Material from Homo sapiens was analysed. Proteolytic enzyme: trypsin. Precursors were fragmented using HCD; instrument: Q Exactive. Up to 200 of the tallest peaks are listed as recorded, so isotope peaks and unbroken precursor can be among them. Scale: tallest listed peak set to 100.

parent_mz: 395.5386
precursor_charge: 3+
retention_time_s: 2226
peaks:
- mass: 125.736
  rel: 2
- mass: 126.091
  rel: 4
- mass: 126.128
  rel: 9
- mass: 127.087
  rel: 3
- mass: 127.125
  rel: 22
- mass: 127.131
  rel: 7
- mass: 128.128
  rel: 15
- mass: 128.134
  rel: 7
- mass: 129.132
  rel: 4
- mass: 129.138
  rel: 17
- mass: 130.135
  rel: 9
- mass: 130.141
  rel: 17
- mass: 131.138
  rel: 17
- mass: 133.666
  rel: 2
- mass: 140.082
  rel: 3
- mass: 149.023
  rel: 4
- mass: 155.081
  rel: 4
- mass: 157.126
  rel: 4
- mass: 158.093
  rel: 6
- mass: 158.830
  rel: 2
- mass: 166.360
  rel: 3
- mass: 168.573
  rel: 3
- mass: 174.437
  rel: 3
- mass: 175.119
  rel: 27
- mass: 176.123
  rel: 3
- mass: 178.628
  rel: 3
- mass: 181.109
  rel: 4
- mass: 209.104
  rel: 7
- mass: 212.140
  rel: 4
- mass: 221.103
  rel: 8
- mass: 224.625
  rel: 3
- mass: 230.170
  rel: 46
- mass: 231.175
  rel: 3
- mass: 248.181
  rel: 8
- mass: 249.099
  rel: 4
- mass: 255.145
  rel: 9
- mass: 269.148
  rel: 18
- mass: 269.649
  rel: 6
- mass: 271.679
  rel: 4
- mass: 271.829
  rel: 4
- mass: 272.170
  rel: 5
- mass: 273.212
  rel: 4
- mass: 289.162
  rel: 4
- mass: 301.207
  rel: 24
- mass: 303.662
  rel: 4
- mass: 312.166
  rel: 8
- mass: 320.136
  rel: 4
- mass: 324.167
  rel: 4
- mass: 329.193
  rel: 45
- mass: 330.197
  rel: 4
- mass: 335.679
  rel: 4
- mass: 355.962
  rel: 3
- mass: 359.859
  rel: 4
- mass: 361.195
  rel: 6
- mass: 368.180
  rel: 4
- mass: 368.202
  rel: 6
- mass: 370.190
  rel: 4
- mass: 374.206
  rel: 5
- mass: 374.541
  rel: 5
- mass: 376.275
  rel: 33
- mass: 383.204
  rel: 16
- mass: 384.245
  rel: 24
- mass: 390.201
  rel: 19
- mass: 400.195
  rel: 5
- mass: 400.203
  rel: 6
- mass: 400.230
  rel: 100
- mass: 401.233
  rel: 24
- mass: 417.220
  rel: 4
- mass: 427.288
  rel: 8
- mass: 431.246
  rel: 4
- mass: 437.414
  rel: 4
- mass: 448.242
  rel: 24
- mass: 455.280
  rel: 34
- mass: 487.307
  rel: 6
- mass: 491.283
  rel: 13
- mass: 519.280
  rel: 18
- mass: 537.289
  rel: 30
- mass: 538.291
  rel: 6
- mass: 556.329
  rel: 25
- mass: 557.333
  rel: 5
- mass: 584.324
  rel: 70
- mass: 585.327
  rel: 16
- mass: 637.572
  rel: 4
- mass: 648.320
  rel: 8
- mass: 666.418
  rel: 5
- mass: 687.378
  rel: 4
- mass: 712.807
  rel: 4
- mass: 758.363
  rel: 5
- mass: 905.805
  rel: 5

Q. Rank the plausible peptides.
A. (+229.16)-AM(+15.99)AEHAGPR, probability 0.99

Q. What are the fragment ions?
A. 400.230 [y4], 584.324 [b4-CH4SO], 230.170 [tag ion], 329.193 [y3], 455.280 [b3-CH4SO], 537.289 [y5], 175.119 [y1], 448.242 [b2], 301.207 [b1], 384.245 [b2-CH4SO], 401.233 [y4 isotope], 127.125 [tag reporter], 269.148 [y5 2+], 519.280 [b3], 131.138 [tag reporter], 129.138 [tag reporter], 130.141 [tag reporter], 383.204 [y4-NH3], 585.327 [b4-CH4SO isotope], 128.128 [tag reporter], 491.283 [a3], 126.128 [tag reporter], 130.135 [tag reporter], 255.145 [y2-NH3], 312.166 [y3-NH3], 648.320 [b4], 128.134 [tag reporter], 127.131 [tag reporter], 209.104 [internal HA], 269.649 [y5 2+ isotope], 158.093 [y1-NH3], 538.291 [y5 isotope], 374.206 [prec-CH4SO 3+], 272.170 [y2], 374.541 [prec-CH4SO 3+ isotope], 273.212 [a1], 155.081 [internal GP], 129.132 [tag reporter], 181.109 [internal HA-CO], 330.197 [y3 isotope], 176.123 [y1 isotope], 231.175 [tag ion isotope], 127.087 [internal GP-CO]

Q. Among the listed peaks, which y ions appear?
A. y1, y2, y3, y4 and y5.

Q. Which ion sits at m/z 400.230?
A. Peak m/z 400.230 -> y4: the last 4 residues (AGPR), charge 1+.

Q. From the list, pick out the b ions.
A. b1, b2, b3 and b4.